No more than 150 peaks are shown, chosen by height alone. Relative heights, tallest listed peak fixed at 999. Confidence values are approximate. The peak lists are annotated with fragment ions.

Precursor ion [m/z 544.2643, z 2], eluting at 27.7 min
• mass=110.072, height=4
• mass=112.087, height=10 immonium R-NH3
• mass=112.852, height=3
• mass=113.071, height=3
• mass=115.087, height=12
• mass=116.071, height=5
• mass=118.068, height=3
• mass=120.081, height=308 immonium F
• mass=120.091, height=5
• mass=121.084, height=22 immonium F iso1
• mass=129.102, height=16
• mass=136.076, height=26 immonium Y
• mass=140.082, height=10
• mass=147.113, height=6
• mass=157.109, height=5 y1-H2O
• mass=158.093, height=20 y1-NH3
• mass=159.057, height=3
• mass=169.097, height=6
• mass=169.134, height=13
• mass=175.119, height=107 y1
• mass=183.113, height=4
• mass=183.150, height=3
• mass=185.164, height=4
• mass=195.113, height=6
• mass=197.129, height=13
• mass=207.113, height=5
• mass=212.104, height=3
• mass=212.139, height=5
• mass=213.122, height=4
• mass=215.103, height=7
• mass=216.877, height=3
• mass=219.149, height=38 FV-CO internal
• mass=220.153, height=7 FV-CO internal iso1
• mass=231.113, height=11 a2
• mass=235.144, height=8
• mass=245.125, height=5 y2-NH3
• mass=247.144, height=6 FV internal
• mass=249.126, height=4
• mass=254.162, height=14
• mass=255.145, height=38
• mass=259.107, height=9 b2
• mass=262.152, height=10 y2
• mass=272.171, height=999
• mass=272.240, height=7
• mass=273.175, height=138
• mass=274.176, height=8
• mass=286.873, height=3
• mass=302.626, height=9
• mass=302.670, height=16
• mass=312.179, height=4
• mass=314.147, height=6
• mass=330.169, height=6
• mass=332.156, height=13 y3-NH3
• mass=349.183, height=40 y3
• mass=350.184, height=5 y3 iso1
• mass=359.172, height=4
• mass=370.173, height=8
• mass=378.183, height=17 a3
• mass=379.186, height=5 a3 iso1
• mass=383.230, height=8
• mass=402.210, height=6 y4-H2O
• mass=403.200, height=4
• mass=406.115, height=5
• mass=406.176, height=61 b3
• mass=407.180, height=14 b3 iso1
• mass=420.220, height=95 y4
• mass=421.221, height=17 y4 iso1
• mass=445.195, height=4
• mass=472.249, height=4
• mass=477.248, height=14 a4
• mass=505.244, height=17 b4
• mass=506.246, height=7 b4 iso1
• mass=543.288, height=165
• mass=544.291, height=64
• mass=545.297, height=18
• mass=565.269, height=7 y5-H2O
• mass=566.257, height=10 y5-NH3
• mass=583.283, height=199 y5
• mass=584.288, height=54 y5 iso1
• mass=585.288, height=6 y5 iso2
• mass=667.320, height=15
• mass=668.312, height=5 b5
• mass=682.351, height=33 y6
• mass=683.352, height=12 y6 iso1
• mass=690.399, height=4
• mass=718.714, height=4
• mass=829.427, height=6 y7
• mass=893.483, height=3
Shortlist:
#1 (-17.03)-QFFVYASSR: high, 99%
Molecular formula: C52H70N12O14
Precursor mass error: +0.6 ppm
Matched intensity: 42%
Bond coverage: 7 of 8
Protein match: Amine oxidase domain-containing protein (BRADI_3g20677v3, A0A0Q3I6A4)
Protein positions: 331-339
Taxon: Brachypodium distachyon
Observed mass: 1086.514 Da
Order not fixed by the main ion series: Q1-F2

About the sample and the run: Taxonomy: Brachypodium distachyon. The sample: material: leaf; health: healthy; extract: co-immunoprecipitation eluate, in-gel trypsin digest. Protein digestion was performed with trypsin. Recorded with HCD fragmentation (instrument: Q Exactive HF).